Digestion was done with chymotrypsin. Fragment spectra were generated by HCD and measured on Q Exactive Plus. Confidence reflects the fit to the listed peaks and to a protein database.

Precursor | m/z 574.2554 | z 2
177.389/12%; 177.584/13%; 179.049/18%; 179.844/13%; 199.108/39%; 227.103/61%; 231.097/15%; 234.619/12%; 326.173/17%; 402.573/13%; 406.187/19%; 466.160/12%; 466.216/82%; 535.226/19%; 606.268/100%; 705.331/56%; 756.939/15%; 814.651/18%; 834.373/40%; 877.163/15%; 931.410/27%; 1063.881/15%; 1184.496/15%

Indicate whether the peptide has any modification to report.
Yes. The peptide carries the following: carbamidomethylation on C10.

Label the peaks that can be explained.
179.049 y1 +C[+57.0215]; 406.187 y3 +RA; 535.226 y4 +E; 606.268 y5 +A; 705.331 y6 +V; 834.373 y7 +E; 466.216 y8^2 +P; 199.108 internal PE-CO; 227.103 internal PE

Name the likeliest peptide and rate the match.
  ESPEVAERAC[+57.0215]: 99%

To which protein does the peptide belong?
Heterogeneous nuclear ribonucleoprotein M (HNRNPM, P52272), residues 700 to 709.

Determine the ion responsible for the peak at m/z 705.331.
The ion y6 accounts for m/z 705.331: the last 6 residues (VAERAC), charge 1+.

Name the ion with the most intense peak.
You are looking at y5 at m/z 606.268, which corresponds to the last 5 residues (AERAC), charge 1+.

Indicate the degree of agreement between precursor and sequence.
The expected m/z is 574.2560, making the error -1.1 ppm.